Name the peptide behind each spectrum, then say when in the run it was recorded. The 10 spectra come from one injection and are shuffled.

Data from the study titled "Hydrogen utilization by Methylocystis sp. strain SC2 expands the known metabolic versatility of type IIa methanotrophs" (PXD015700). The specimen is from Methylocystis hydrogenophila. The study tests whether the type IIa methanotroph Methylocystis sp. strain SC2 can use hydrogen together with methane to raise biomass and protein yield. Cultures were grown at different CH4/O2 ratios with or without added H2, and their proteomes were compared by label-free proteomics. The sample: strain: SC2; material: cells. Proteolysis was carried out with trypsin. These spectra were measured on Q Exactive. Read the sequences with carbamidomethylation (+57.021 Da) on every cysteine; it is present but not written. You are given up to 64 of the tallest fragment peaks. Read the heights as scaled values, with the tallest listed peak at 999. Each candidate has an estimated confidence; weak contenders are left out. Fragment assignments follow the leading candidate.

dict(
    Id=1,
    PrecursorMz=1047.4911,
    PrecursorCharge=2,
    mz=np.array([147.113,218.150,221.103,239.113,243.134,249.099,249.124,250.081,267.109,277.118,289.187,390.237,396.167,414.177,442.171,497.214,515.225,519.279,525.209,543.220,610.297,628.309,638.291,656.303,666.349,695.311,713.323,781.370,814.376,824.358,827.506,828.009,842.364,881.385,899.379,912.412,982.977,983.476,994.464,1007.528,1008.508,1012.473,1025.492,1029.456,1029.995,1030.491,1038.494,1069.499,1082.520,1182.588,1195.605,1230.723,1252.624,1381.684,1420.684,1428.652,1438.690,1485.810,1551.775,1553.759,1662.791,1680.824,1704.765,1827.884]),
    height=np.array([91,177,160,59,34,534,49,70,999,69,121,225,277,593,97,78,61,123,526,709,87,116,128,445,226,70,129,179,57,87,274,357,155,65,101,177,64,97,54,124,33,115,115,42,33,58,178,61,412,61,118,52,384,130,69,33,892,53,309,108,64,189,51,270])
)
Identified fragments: 147.113 -> y1; 218.150 -> y2; 239.113 -> a2; 243.134 -> int(EI); 249.099 -> b2-H2O; 249.124 -> int(FE-CO); 267.109 -> b2; 277.118 -> int(FE); 289.187 -> y3; 390.237 -> y4; 396.167 -> b3-H2O; 414.177 -> b3; 515.225 -> a4; 519.279 -> y5; 525.209 -> b4-H2O; 543.220 -> b4; 628.309 -> a5; 638.291 -> b5-H2O; 656.303 -> b5; 666.349 -> y6; 695.311 -> b6-H2O; 713.323 -> b6; 781.370 -> y7; 814.376 -> a7; 824.358 -> b7-H2O; 842.364 -> b7; 881.385 -> b8-H2O; 912.412 -> y8; 982.977 -> y18 2+; 983.476 -> y18 2+ isotope; 994.464 -> b9-H2O; 1012.473 -> b9; 1025.492 -> y9; 1038.494 -> parent-H2O 2+; 1069.499 -> b10; 1082.520 -> y10; 1182.588 -> b11; 1195.605 -> y11; 1252.624 -> y12; 1420.684 -> y14-H2O; 1428.652 -> b13; 1438.690 -> y14; 1551.775 -> y15; 1662.791 -> y16-H2O; 1680.824 -> y16; 1704.765 -> b15; 1827.884 -> y17
Peptide matches:
1. EHFEIGEGLGLMDFETAAK	almost certain
RT: 95.9 min

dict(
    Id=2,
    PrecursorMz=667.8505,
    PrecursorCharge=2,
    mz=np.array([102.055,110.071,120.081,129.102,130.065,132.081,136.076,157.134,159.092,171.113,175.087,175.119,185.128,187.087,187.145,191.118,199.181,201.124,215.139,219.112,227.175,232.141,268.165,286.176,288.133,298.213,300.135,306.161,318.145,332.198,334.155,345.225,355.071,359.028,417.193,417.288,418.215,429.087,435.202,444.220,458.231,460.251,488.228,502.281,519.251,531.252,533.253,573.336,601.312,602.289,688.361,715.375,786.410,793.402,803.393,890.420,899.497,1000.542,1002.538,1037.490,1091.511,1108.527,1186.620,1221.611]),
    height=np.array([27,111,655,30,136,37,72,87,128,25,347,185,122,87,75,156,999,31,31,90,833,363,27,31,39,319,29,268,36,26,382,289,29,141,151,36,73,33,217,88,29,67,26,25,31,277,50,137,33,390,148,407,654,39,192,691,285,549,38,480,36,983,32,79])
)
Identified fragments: 120.081 -> Imm-F; 157.134 -> int(LA-CO); 171.113 -> int(GL); 175.119 -> y1; 185.128 -> int(LA); 191.118 -> int(AF-CO); 199.181 -> a2; 219.112 -> int(AF); 227.175 -> b2; 298.213 -> b3; 332.198 -> int(LAF); 345.225 -> y3; 460.251 -> y4; 519.251 -> y9 2+; 573.336 -> y5; 688.361 -> y6; 803.393 -> y7; 890.420 -> y8; 1037.490 -> y9; 1108.527 -> y10; 1221.611 -> y11
Peptide matches:
1. LLAFSDDLDGLR	almost certain
RT: 87.0 min

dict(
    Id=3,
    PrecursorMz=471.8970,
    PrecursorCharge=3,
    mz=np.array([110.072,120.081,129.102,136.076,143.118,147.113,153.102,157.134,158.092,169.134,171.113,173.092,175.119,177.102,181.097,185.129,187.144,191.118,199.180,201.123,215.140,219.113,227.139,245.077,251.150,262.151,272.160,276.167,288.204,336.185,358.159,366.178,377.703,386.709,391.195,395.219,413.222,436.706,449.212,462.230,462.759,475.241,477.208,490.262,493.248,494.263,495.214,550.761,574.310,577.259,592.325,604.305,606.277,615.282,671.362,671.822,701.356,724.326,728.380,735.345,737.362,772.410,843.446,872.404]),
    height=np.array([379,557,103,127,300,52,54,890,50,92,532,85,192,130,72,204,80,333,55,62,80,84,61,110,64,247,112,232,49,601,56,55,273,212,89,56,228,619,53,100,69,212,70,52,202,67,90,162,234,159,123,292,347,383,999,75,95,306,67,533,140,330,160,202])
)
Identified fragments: 110.072 -> Imm-H; 157.134 -> a2; 158.092 -> y1-NH3; 175.119 -> y1; 185.129 -> b2; 262.151 -> y2; 358.159 -> int(LED); 366.178 -> int(DIH); 391.195 -> y3; 436.706 -> y7 2+; 490.262 -> y4; 493.248 -> y8 2+; 550.761 -> y9 2+; 604.305 -> y5; 606.277 -> y10-H2O 2+; 615.282 -> y10 2+; 671.822 -> y11 2+; 735.345 -> y6; 872.404 -> y7
Peptide matches:
1. ALEDIHMNVESR	almost certain
RT: 46.7 min

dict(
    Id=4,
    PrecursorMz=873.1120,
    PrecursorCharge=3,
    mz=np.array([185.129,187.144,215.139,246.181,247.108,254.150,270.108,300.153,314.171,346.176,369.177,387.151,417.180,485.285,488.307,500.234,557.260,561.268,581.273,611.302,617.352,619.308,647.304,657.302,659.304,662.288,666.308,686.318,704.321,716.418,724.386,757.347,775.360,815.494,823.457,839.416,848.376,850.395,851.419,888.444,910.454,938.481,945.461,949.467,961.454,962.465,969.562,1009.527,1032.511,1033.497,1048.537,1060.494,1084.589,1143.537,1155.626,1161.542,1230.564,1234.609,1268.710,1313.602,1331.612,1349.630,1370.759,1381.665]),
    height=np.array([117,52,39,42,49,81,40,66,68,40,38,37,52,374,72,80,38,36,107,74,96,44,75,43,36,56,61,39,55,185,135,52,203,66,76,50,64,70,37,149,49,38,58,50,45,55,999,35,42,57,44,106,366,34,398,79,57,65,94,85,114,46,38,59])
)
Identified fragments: 185.129 -> b2; 187.144 -> int(TL-CO); 215.139 -> int(TL); 246.181 -> y2; 254.150 -> int(PGV); 270.108 -> int(DPG); 300.153 -> int(LAD); 314.171 -> b3; 369.177 -> int(DPGV); 387.151 -> int(AEGE); 485.285 -> y9 2+; 488.307 -> y4; 500.234 -> b5; 611.302 -> int(PGVVEE); 617.352 -> y5; 619.308 -> a6; 647.304 -> b6; 686.318 -> b7-H2O; 704.321 -> b7; 716.418 -> y6; 757.347 -> b8-H2O; 775.360 -> b8; 815.494 -> y7; 888.444 -> b9; 945.461 -> b10; 969.562 -> y9; 1060.494 -> b11; 1084.589 -> y10; 1143.537 -> b12-H2O; 1155.626 -> y11; 1161.542 -> b12; 1230.564 -> b13-H2O; 1268.710 -> y12; 1331.612 -> b14-H2O; 1349.630 -> b14
Peptide matches:
1. IAEGEFGALGDTSTLADPGVVEELVK	almost certain
RT: 108.4 min

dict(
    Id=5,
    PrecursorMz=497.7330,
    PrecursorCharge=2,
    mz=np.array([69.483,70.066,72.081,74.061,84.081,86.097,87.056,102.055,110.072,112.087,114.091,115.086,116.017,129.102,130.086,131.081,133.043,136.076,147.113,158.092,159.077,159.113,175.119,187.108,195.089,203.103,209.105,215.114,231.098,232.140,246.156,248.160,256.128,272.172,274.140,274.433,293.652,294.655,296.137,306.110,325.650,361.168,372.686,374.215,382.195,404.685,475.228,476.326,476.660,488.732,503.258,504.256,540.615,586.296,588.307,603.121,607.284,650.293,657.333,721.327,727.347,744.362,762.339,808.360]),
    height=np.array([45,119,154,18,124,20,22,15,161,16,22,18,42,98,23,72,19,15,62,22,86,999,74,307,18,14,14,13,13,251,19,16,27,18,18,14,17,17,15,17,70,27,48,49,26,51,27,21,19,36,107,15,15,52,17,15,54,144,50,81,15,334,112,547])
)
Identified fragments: 72.081 -> Imm-V; 102.055 -> Imm-E; 112.087 -> Imm-R-NH3; 131.081 -> int(SA-CO); 158.092 -> y1-NH3; 159.077 -> int(SA); 159.113 -> a2; 175.119 -> y1; 187.108 -> b2; 246.156 -> y2; 256.128 -> b3-H2O; 274.140 -> b3; 293.652 -> y5-CH4SO 2+; 306.110 -> int(SAM[Oxidation]); 325.650 -> y5 2+; 361.168 -> y6 2+; 372.686 -> y7-CH4SO 2+; 374.215 -> y3; 404.685 -> y7 2+; 488.732 -> parent-H2O 2+; 503.258 -> y4; 586.296 -> y5-CH4SO; 650.293 -> y5; 657.333 -> y6-CH4SO; 721.327 -> y6; 744.362 -> y7-CH4SO; 808.360 -> y7
Peptide matches:
1. SVSAM[Oxidation]EQAR	almost certain
RT: 9.8 min

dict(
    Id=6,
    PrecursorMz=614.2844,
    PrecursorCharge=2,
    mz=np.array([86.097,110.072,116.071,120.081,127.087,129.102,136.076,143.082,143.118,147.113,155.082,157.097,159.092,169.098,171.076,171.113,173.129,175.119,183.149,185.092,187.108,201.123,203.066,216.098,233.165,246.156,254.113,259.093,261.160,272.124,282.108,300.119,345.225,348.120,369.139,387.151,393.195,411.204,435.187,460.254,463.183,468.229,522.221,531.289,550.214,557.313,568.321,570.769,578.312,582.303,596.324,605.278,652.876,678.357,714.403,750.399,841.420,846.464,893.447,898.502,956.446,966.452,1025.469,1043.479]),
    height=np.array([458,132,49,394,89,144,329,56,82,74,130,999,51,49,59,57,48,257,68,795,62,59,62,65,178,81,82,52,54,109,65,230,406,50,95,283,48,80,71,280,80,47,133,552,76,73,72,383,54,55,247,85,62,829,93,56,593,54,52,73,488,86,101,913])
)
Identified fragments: 120.081 -> Imm-F; 136.076 -> Imm-Y; 143.118 -> int(VA-CO); 157.097 -> a2; 171.113 -> int(VA); 175.119 -> y1; 185.092 -> b2; 203.066 -> int(SD); 246.156 -> y2; 254.113 -> b3-H2O; 272.124 -> b3; 282.108 -> int(PSD-H2O); 300.119 -> int(PSD); 345.225 -> y3; 369.139 -> b4-H2O; 387.151 -> b4; 460.254 -> y4; 463.183 -> int(PSDY); 522.221 -> a5; 531.289 -> y5; 550.214 -> b5; 570.769 -> y10 2+; 605.278 -> parent-H2O 2+; 678.357 -> y6; 841.420 -> y7; 956.446 -> y8; 1025.469 -> y9-H2O; 1043.479 -> y9
Peptide matches:
1. SPSDYFADVAR	almost certain
RT: 60.5 min

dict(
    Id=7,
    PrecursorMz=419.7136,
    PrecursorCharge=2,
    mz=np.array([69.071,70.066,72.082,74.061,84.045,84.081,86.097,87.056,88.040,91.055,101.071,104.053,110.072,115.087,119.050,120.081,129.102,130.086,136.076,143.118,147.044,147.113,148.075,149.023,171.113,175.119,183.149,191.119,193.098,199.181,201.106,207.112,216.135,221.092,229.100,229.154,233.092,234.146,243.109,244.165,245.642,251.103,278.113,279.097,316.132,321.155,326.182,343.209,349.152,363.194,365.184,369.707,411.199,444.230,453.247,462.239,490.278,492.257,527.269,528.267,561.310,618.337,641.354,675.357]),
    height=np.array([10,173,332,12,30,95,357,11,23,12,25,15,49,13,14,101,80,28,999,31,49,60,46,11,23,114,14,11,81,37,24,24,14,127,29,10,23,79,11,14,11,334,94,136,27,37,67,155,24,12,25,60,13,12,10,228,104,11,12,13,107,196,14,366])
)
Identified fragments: 70.066 -> Imm-P; 120.081 -> Imm-F; 136.076 -> Imm-Y; 175.119 -> y1; 193.098 -> a2; 221.092 -> b2; 245.642 -> y4 2+; 278.113 -> b3; 321.155 -> a4; 326.182 -> y3-NH3; 343.209 -> y3; 349.152 -> b4; 411.199 -> parent-NH3 2+; 490.278 -> y4; 561.310 -> y5; 618.337 -> y6; 675.357 -> y7
Peptide matches:
1. YGGAFPAR	almost certain
RT: 31.5 min

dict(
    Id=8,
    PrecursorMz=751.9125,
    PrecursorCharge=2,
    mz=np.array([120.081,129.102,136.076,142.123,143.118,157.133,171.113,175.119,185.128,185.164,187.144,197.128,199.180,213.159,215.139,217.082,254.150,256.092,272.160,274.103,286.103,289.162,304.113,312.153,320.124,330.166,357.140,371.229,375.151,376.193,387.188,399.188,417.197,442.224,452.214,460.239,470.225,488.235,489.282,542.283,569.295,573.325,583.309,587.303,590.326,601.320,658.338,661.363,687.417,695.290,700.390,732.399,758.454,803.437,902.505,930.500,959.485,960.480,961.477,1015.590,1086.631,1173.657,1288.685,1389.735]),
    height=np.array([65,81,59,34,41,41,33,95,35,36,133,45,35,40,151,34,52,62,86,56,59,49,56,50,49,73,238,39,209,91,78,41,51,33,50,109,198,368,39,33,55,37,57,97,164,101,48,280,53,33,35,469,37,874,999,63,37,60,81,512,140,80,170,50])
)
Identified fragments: 143.118 -> int(VA-CO); 157.133 -> int(AI-CO); 171.113 -> int(VA); 175.119 -> y1; 185.128 -> int(AI); 185.164 -> int(IV-CO); 187.144 -> a2; 197.128 -> b2-H2O; 213.159 -> int(IV); 215.139 -> b2; 217.082 -> int(TD); 254.150 -> int(SAI-H2O); 256.092 -> int(DSA-H2O); 272.160 -> int(SAI); 274.103 -> int(DSA); 286.103 -> int(TDS-H2O); 289.162 -> y2; 304.113 -> int(TDS); 312.153 -> b3-H2O; 330.166 -> b3; 371.229 -> int(SAIV); 375.151 -> int(TDSA); 376.193 -> y3; 387.188 -> int(DSAI); 399.188 -> b4-H2O; 417.197 -> b4; 460.239 -> a5; 470.225 -> b5-H2O; 488.235 -> b5; 489.282 -> y4; 573.325 -> a6; 583.309 -> b6-H2O; 590.326 -> y5; 601.320 -> b6; 661.363 -> y6; 700.390 -> b7; 732.399 -> y7; 803.437 -> y8; 902.505 -> y9; 1015.590 -> y10; 1086.631 -> y11; 1173.657 -> y12; 1288.685 -> y13; 1389.735 -> y14
Peptide matches:
1. ITDSAIVAAATLSNR	almost certain
RT: 70.2 min

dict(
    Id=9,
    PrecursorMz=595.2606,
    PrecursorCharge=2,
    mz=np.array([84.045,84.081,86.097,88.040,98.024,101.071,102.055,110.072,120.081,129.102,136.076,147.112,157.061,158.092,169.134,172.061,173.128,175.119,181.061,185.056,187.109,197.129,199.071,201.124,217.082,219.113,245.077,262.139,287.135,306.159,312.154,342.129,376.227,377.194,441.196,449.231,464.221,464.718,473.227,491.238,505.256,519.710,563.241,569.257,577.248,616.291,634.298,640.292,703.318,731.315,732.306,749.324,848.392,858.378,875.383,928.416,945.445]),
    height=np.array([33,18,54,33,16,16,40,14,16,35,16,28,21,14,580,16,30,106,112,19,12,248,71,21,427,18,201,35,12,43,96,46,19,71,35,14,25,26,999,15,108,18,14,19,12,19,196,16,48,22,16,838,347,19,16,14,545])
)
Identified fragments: 84.045 -> Imm-E-H2O; 88.040 -> a1; 101.071 -> Imm-Q; 102.055 -> Imm-E; 158.092 -> y1-NH3; 169.134 -> int(PV-CO); 175.119 -> y1; 197.129 -> int(PV); 217.082 -> a2; 245.077 -> b2; 306.159 -> y2; 312.154 -> int(PVD); 342.129 -> b3; 377.194 -> y3; 441.196 -> b4; 464.221 -> y8-H2O 2+; 464.718 -> y8-NH3 2+; 473.227 -> y8 2+; 505.256 -> y4; 569.257 -> int(PVDEQ); 616.291 -> y5-H2O; 634.298 -> y5; 640.292 -> int(PVDEQA); 731.315 -> y6-H2O; 749.324 -> y6; 848.392 -> y7; 928.416 -> y8-NH3; 945.445 -> y8
Peptide matches:
1. DEPVDEQAMR	almost certain
RT: 28.7 min

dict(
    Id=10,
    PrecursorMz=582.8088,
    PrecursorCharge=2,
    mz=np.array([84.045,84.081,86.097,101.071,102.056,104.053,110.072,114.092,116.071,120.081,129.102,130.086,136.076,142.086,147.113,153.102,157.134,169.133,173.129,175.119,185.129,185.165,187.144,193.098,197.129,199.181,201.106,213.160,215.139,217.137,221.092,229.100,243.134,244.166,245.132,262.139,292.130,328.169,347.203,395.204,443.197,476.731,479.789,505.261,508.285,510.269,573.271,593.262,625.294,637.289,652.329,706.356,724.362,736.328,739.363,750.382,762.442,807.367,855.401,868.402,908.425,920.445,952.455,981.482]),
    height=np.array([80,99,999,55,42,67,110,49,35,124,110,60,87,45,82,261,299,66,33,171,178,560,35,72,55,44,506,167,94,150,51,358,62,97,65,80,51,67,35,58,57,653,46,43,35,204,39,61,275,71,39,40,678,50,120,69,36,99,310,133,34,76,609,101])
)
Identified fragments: 86.097 -> Imm-L/I; 104.053 -> Imm-M; 136.076 -> Imm-Y; 169.133 -> int(VP-CO); 175.119 -> y1; 185.165 -> a2; 197.129 -> int(VP); 201.106 -> int(PM-CO); 213.160 -> b2; 229.100 -> int(PM); 328.169 -> int(VPM); 347.203 -> y3; 443.197 -> int(PMVD); 476.731 -> y8 2+; 510.269 -> y4; 625.294 -> y5; 706.356 -> y6-H2O; 724.362 -> y6; 855.401 -> y7; 952.455 -> y8
Peptide matches:
1. IVPMVDYTAR	almost certain
Apparently also in the isolation window: AIIESFGSVDK, 2+, precursor 583.31. Ions: 147.113 -> y1; 185.129 -> b2; 262.139 -> y2; 505.261 -> y5; 652.329 -> y6; 739.363 -> y7; 868.402 -> y8; 981.482 -> y9
RT: 58.2 min